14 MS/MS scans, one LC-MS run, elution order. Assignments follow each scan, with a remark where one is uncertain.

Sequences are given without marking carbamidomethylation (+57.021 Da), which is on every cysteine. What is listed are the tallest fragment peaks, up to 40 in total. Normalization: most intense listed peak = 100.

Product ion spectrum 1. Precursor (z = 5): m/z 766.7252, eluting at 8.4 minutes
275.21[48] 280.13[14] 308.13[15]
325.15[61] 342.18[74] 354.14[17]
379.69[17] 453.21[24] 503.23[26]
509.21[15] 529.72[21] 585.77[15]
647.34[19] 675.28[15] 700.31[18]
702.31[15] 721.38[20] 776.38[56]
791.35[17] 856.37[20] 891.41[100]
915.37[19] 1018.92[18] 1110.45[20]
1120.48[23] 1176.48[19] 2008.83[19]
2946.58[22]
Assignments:
y(7): 891.41
b(3): 342.18
b(3)-17: 325.15
y(6): 776.38
y(2): 275.21
y(8)(2+): 503.23
b(4)-17: 453.21
y(9): 1120.48
y(5): 647.34
b(12)-17(2+): 700.31
y(17)(2+): 1018.92
internal-SEH: 354.14
y(6)-18(2+): 379.69
y(11)(2+): 675.28
Proposed peptide: NNLQSEHVHNENYVNHASYDNDNDNDEENEKK isolated at M+1 (0.65) / NNLQSEHVHNENYVNHASYDN(+0.98)DNDNDEENEKK (0.10)

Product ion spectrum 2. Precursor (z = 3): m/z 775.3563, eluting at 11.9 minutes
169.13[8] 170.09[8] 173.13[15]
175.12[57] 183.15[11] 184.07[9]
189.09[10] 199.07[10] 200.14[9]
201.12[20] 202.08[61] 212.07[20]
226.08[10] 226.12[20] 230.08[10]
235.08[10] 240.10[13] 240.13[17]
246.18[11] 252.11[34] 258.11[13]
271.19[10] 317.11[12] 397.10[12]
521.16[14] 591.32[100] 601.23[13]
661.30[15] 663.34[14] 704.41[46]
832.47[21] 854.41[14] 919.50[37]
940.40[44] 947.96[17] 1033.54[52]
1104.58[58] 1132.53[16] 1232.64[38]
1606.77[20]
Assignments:
y(5): 591.32
b(2): 202.08
y(10): 1104.58
y(1): 175.12
y(9): 1033.54
y(6): 704.41
y(11): 1232.64
y(8): 919.50
y(7): 832.47
y(14): 1606.77
internal-TV: 201.12
internal-TV-28: 173.13
internal-EQ: 258.11
internal-EQ-18: 240.10
b(3): 317.11
internal-NN(+0.98): 230.08
internal-ST: 189.09
b(2)-18: 184.07
Proposed peptide: SNN(+0.98)NSTVNMEQANSQISSNKR (0.80) / SNNN(+0.98)STVNMEQANSQISSNKR (0.05)

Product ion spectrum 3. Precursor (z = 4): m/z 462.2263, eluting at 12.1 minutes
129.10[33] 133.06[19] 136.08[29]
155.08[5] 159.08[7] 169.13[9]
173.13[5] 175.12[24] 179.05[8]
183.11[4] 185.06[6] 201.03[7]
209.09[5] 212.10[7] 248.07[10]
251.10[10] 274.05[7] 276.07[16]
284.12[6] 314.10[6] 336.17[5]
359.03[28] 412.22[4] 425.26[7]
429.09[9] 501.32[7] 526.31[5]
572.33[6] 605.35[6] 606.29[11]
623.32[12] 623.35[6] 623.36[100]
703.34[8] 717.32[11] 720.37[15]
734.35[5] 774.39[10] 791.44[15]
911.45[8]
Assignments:
imm(Y): 136.08
y(1): 175.12
y(6): 774.39
y(7): 911.45
y(3): 425.26
y(4): 572.33
Proposed peptide: LDYYKNHHSDFIHR isolated at M+1 (0.90)

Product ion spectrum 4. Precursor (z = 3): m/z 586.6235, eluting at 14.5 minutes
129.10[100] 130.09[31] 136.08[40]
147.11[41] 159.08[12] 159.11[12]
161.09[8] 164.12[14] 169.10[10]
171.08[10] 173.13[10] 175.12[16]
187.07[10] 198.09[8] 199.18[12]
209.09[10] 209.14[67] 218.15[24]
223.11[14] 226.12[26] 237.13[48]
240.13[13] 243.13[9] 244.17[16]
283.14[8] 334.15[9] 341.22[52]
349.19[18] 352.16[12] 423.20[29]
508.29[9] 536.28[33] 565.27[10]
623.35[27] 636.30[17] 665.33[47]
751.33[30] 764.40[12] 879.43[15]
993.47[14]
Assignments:
y(1)-18: 129.10
a(2): 209.14
b(2): 237.13
b(6): 665.33
y(1): 147.11
b(5): 536.28
y(1)-17: 130.09
y(7): 751.33
b(4): 423.20
y(2): 218.15
y(3): 349.19
y(6): 636.30
y(8): 879.43
y(9): 993.47
internal-AS: 159.08
b(7): 764.40
b(3): 352.16
internal-DA: 187.07
y(5): 565.27
b(3)-18: 334.15
internal-LE: 243.13
a(5): 508.29
Proposed peptide: HVDALEVNKDASEMAK isolated at M+1 (0.99)

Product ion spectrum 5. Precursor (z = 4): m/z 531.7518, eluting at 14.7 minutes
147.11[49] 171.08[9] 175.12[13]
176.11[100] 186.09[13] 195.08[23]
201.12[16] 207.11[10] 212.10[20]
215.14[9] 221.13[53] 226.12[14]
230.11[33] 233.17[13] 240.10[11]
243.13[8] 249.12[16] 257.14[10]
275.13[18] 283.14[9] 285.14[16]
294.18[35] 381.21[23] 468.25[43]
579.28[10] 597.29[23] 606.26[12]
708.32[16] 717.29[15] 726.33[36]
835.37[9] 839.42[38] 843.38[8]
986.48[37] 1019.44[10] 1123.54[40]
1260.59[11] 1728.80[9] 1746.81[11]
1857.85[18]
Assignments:
a(2): 221.13
y(1): 147.11
y(4): 468.25
y(9): 1123.54
y(7): 839.42
y(8): 986.48
y(6): 726.33
y(2): 294.18
internal-TQ: 230.11
y(5): 597.29
y(3): 381.21
internal-TQ-18: 212.10
y(15)-17: 1857.85
internal-HH: 275.13
y(6)-18: 708.32
internal-HF: 285.14
b(2): 249.12
y(10): 1260.59
y(14): 1746.81
y(5)-18: 579.28
internal-HF-28: 257.14
y(14)-18: 1728.80
internal-LE-28: 215.14
internal-LE: 243.13
Proposed peptide: FTQEDNKHHFLEESSFK isolated at M+1 (0.99)

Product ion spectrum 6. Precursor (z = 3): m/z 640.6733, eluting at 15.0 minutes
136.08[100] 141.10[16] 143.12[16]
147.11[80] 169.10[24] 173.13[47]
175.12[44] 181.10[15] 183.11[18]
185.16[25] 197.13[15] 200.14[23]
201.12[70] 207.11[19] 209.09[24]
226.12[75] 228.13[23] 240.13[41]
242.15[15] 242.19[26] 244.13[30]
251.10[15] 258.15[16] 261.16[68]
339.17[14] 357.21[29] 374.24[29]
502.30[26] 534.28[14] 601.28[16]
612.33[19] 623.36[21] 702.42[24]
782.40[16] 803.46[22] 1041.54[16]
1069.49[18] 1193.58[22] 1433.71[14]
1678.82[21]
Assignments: no assignments
Proposed peptide: unidentified

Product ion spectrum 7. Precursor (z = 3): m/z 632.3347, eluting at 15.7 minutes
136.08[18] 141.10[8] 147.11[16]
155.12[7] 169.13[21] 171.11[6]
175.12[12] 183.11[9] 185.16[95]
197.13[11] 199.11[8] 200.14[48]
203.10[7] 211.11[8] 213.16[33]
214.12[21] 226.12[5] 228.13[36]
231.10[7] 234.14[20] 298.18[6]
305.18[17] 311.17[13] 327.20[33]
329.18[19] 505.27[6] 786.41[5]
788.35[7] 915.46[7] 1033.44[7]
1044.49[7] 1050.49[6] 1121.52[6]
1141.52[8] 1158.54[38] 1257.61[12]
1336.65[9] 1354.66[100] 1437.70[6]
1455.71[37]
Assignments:
y(12): 1354.66
a(2): 185.16
internal-KA: 200.14
y(10): 1158.54
y(13): 1455.71
internal-NI: 228.13
b(2): 213.16
b(3): 327.20
internal-PV-28: 169.13
internal-VN: 214.12
y(2): 234.14
internal-NIT: 329.18
y(3): 305.18
y(1): 147.11
internal-PVN: 311.17
y(11): 1257.61
internal-PV: 197.13
y(12)-18: 1336.65
y(10)-17: 1141.52
internal-TP: 199.11
y(8): 915.46
y(9): 1044.49
internal-TP-28: 171.11
y(13)-18: 1437.70
internal-TPV: 298.18
y(5): 505.27
y(7): 786.41
Proposed peptide: IVNITPVNEEH(+15.99)KAEASK (0.70)

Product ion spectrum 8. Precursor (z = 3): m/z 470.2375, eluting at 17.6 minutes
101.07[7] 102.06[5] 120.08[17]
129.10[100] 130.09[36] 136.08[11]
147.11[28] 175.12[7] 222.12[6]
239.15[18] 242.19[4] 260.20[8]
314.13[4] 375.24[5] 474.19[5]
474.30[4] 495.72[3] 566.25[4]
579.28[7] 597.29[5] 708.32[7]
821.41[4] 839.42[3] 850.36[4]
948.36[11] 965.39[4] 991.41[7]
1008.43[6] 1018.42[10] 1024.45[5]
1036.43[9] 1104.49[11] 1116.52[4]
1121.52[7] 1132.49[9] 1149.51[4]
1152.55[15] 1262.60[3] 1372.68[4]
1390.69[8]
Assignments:
y(1)-18: 129.10
y(1)-17: 130.09
y(1): 147.11
b(2)-18: 239.15
b(2)-18(2+): 120.08
y(10): 1152.55
b(8)-17: 948.36
b(9)-18: 1018.42
b(9): 1036.43
b(10)-17: 1132.49
y(2): 260.20
y(6)-18: 708.32
a(10): 1121.52
a(1): 101.07
a(9): 1008.43
imm(E): 102.06
b(8)-18(2+): 474.19
internal-PSE: 314.13
b(7): 850.36
b(8): 965.39
b(10)-18(2+): 566.25
y(7)-18: 821.41
y(2)-18: 242.19
b(10): 1149.51
y(7): 839.42
b(11): 1262.60
Proposed peptide: QKPSEIEDAIIK + a calcium ion in place of two protons (+37.947 Da) (site open) (0.90)

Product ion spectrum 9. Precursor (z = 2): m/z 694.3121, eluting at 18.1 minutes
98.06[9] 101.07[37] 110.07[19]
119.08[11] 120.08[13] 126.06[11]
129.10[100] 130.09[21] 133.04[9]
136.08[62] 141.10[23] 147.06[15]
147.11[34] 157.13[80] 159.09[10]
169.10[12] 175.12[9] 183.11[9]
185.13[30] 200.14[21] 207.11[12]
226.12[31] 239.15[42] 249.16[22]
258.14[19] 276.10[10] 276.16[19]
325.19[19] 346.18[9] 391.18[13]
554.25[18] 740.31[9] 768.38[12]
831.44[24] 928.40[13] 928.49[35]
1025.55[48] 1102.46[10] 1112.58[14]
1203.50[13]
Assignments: no assignments
Proposed peptide: none found

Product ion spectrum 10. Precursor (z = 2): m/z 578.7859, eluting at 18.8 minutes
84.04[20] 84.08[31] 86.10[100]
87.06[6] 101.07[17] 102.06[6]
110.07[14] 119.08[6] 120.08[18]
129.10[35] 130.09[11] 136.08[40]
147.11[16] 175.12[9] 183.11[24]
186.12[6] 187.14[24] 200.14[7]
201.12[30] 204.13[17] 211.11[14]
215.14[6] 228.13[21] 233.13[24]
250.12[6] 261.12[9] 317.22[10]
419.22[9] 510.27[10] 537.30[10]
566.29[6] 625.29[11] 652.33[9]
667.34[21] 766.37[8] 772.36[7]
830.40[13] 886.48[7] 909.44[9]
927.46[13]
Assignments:
imm(L/I): 86.10
imm(Y): 136.08
y(1)-18: 129.10
imm(K-17): 84.08
b(2): 228.13
y(2): 204.13
y(1): 147.11
b(2)-17: 211.11
y(1)-17: 130.09
y(5): 537.30
y(3): 317.22
y(6): 652.33
y(7): 766.37
a(2): 200.14
y(2)-18: 186.12
imm(N): 87.06
Proposed peptide: LNYNN(+0.98)GYLGK (0.98)

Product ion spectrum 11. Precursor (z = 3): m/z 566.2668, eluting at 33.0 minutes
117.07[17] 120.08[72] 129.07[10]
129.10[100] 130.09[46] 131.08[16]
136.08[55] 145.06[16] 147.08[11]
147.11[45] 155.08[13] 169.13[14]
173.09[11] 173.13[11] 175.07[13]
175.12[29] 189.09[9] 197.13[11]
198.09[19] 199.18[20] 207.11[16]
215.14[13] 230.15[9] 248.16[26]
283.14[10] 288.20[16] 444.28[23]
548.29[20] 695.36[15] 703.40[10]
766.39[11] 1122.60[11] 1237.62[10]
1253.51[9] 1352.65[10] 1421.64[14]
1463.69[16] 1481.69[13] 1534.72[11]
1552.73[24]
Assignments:
y(1)-18: 129.10
y(1)-17: 130.09
y(1): 147.11
y(2): 248.16
y(13): 1552.73
y(4): 444.28
b(3)-18: 198.09
a(2): 117.07
b(2): 145.06
y(12)-18: 1463.69
y(12): 1481.69
y(13)-18: 1534.72
y(11): 1352.65
y(10): 1237.62
b(11): 1253.51
y(2)-18: 230.15
Proposed peptide: GSAEDDLKNWVPVTK with a calcium ion in place of two protons (+37.947 Da) (unlocalised) (0.90)

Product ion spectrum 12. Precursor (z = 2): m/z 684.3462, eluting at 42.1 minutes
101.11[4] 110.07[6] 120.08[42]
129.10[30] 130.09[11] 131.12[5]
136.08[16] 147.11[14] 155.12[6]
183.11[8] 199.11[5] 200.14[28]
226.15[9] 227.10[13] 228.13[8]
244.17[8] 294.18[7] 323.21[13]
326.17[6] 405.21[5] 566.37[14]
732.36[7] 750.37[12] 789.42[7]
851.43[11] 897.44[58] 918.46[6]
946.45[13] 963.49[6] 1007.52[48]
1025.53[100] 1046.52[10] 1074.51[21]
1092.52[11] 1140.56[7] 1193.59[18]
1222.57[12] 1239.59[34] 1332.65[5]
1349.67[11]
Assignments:
y(8): 1025.53
y(8)-18: 1007.52
imm(F): 120.08
y(1)-18: 129.10
a(2): 200.14
b(9): 1074.51
y(1): 147.11
b(8): 946.45
y(1)-17: 130.09
a(9): 1046.52
b(2): 228.13
internal-PLLLE(+37.95)Q: 732.36
y(9): 1140.56
y(2): 294.18
internal-IDP: 326.17
a(8): 918.46
y(3)-17: 405.21
imm(K): 101.11
Proposed peptide: NIDPLLLEQFK with a calcium ion in place of two protons (+37.947 Da) (unlocalised) (0.90)

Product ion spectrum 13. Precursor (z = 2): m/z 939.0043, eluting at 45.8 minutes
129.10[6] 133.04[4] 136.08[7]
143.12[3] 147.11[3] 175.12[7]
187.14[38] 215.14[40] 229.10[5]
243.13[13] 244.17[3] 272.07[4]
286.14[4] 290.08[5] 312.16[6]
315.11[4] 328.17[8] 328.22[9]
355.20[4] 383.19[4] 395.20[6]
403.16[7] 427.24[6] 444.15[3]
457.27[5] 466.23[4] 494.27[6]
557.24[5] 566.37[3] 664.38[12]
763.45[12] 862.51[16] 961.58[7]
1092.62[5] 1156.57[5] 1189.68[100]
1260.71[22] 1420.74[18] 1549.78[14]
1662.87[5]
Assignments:
y(11): 1189.68
b(2): 215.14
a(2): 187.14
y(12): 1260.71
y(13): 1420.74
y(8): 862.51
y(14): 1549.78
internal-IE: 243.13
y(7): 763.45
y(6): 664.38
b(3): 328.22
internal-PMV: 328.17
y(1): 175.12
internal-IEC: 403.16
y(9): 961.58
imm(Y): 136.08
y(4): 494.27
y(3): 395.20
internal-PMVV: 427.24
internal-PM: 229.10
b(4): 457.27
internal-EC: 290.08
y(10): 1092.62
y(15): 1662.87
imm(C(cam)): 133.04
internal-EC-18: 272.07
Proposed peptide: TIIECAPMVVVGIVGYR (0.99)

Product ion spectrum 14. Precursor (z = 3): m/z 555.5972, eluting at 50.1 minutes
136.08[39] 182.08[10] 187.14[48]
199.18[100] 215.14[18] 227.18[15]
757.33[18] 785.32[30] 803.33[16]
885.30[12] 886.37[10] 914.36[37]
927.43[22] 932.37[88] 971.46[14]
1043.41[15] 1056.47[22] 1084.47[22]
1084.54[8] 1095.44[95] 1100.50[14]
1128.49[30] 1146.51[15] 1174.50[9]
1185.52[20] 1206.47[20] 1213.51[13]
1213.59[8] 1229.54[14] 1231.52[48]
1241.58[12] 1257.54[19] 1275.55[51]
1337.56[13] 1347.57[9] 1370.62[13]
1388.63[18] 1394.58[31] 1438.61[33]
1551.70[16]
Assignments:
a(2): 199.18
y(8): 1095.44
imm(Y): 136.08
y(11): 1438.61
internal-PLPFYE(+37.95): 785.32
y(9)-18: 1206.47
y(12): 1551.70
b(2): 227.18
y(10): 1337.56
y(6): 885.30
y(1): 182.08
Proposed peptide: IITIEPLPFYEEY with a calcium ion in place of two protons (+37.947 Da); the site is not settled (0.90)

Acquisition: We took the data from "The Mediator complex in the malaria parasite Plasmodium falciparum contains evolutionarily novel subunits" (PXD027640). The origin of the sample is Plasmodium falciparum 3D7. Conditions of this sample: strain: 3D7; genotype: PfMed31 HA-tagged; treatment: bait: PfMed31-HA. The protein sample was treated with trypsin for digestion. The peptides were measured on Q Exactive.